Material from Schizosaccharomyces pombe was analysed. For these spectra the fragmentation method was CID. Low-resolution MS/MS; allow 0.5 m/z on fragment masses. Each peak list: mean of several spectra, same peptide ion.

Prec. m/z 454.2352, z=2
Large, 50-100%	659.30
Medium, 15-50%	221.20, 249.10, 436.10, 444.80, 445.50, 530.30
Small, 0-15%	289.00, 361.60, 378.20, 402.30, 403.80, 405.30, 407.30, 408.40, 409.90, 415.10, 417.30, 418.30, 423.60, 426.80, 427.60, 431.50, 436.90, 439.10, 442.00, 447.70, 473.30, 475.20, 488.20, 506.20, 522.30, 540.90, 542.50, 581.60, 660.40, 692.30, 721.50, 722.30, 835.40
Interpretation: TFEGAINR
Match probability: 0.99
PTMs: none | Theoretical neutral mass: 906.4559 Da | Bond coverage: 6 of 7 | Protein's organism: Schizosaccharomyces pombe
Fragment ions: y2 at 289.00, y3 at 402.30, y4 at 473.30, y5 at 530.30, y6 at 659.30, y7++ at 403.80, b2 at 249.10, b3 at 378.20, b5 at 506.20, b4-H2O at 417.30, b5-H2O at 488.20, a2 at 221.20, p-H2O++ at 444.80, y6 isotope at 660.40